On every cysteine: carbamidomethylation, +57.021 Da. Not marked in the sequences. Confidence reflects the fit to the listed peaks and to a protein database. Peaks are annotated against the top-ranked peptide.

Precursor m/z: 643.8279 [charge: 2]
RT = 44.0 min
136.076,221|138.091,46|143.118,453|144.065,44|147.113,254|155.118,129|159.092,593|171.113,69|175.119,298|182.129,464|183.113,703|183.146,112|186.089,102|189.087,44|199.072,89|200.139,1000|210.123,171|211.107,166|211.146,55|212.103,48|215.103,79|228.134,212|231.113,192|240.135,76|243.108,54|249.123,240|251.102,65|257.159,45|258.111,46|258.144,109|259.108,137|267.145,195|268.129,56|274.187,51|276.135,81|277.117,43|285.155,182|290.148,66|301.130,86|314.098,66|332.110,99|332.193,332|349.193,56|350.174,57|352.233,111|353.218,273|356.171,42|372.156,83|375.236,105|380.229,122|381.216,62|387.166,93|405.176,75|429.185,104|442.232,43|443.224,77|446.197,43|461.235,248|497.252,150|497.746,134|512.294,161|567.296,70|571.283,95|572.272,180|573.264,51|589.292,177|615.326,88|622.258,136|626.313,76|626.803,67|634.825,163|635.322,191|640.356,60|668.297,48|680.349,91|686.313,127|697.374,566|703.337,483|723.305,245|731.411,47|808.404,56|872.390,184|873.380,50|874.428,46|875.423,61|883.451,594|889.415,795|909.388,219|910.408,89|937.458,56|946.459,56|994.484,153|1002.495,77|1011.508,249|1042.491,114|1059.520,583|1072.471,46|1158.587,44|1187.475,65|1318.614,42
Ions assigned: 147.11 y1 +K, 332.19 y3 +GQ, 461.24 y4 +E, 589.29 y5 +Q, 703.34 y6 +N, 889.42 y7 +W, 1002.50 y8 +I, 1059.52 y9 +G, 1158.59 y10 +V, 228.13 b2 +QV, 285.16 b3 +G, 258.14 y2-NH3, 443.22 y4-H2O, 571.28 y5-H2O, 572.27 y5-NH3, 686.31 y6-NH3, 872.39 y7-NH3, 1042.49 y9-NH3, 210.12 b2-H2O, 211.11 b2-NH3, 267.15 b3-H2O, 268.13 b3-NH3, 380.23 b4-H2O, 381.22 b4-NH3, 567.30 b5-NH3, 680.35 b6-H2O, 808.40 b7-H2O, 937.46 b8-H2O, 200.14 a2, 257.16 a3, 634.83 precursor-H2O++, 143.12 internal GI-CO, 171.11 internal GI, 186.09 internal GQ, 243.11 internal NQ, 301.13 internal WN, 429.19 internal WNQ, 159.09 imm W, 635.32 precursor-H2O++ 13C
Best match: QVGIWNQEGQK
Assignment confidence: very high, 99%
Modified residues: none | Formula: C56H87N17O18 | Precursor mass error: -0.2 ppm | Share of listed intensity explained: 51% | Backbone bonds with an ion: 9 of 10 | From protein: Pyruvate dehydrogenase E1 component (aceE, Q1LP44) | Species: Cupriavidus metallidurans | Residues whose order the peaks leave open: G9-Q10

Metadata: Source organism: Cupriavidus metallidurans CH34. Recorded for this sample: medium: Tris-buffered mineral salt medium with sodium gluconate. Peptides were generated by digestion with trypsin. Acquisition: HCD on Orbitrap Exploris 480.